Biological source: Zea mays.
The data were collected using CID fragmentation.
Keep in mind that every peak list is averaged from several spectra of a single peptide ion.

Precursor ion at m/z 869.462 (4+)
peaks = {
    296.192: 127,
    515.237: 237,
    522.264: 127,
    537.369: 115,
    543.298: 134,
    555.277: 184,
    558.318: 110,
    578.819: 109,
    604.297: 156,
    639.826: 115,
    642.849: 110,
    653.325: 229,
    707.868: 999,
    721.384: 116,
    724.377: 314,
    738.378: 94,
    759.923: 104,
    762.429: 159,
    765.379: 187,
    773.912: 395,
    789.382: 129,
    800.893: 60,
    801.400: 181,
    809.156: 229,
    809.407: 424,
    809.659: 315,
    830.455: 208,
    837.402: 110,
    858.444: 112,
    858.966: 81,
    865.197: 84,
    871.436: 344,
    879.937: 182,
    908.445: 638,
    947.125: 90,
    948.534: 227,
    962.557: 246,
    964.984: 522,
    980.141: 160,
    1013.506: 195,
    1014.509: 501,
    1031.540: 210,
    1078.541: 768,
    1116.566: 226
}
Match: KLPVVVYYHGGAYVIGSAADPMTHGYLNALVAK 90%
Elemental formula: C162H248N40O43S
Peaks accounted for: {"296.192": "internal-PVV", "537.369": "b5", "543.298": "y10++", "558.318": "internal-PVVVY", "578.819": "b10++", "642.849": "b12++", "707.868": "y13++", "721.384": "internal-PVVVYY", "724.377": "b13++", "765.379": "y14++", "773.912": "b14++", "800.893": "y15++", "809.156": "y31++++", "809.407": "y31++++ isotope", "809.659": "y31++++ 2nd isotope", "830.455": "b15++", "858.966": "b16++", "865.197": "prec-NH3++++", "879.937": "y17++", "908.445": "y18++", "947.125": "y27+++", "948.534": "y9", "962.557": "b8", "964.984": "y19++", "980.141": "y28+++", "1014.509": "y20++", "1078.541": "y31+++"}